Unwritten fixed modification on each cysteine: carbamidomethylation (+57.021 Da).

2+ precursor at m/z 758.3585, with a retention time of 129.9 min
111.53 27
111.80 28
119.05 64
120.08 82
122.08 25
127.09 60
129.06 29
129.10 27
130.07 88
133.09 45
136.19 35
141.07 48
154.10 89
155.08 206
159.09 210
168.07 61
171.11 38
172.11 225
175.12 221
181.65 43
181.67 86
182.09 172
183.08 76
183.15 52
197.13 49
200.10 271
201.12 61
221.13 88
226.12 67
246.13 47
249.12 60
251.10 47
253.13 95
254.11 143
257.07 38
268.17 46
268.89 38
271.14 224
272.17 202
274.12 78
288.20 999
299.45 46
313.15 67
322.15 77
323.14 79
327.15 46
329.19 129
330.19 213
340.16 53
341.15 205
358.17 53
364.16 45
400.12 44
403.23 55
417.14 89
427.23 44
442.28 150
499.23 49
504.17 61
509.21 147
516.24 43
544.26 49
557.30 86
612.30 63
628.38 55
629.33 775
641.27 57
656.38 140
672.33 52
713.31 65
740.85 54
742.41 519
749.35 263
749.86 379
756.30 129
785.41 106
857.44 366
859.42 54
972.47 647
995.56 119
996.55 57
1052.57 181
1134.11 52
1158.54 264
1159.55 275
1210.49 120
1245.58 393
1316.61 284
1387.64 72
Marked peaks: 175.12: y1, 288.20: y2, 403.23: y3, 629.33: y5, 742.41: y6, 857.44: y7, 972.47: y8, 1158.54: y9, 1245.58: y10, 1316.61: y11, 1387.64: y12, 200.10: b2, 271.14: b3, 358.17: b4, 544.26: b5, 612.30: y5-NH3, 182.09: b2-H2O, 183.08: b2-NH3, 253.13: b3-H2O, 254.11: b3-NH3, 340.16: b4-H2O, 341.15: b4-NH3, 641.27: b6-H2O, 756.30: b7-H2O, 1210.49: b11-H2O, 172.11: a2, 749.35: parent-H2O++, 246.13: internal SW-CO, 274.12: internal SW, 417.14: internal WDD, 504.17: internal SWDD, 159.09: imm. W, 749.86: parent-H2O++ isotope, 1159.55: y9 isotope
Leading candidate: QAASWDDLPEDIR 99%
Modified residues: none | Theoretical neutral mass: 1514.7001 Da | Mass error: +1.5 ppm | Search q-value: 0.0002 | From protein: Iron-sulfur cluster assembly SufBD family protein Rv1461 (Rv1461, P9WFP7) | Position in protein: 109-121 | Organism: Mycobacterium tuberculosis

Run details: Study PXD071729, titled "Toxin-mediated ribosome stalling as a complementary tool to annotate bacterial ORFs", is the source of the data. Origin (species): Mycobacterium tuberculosis H37Rv. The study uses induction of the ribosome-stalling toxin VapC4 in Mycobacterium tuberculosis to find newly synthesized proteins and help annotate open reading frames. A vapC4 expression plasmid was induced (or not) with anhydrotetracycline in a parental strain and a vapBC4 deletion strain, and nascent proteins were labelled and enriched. The digesting enzyme was trypsin. Spectrometer: Orbitrap Eclipse.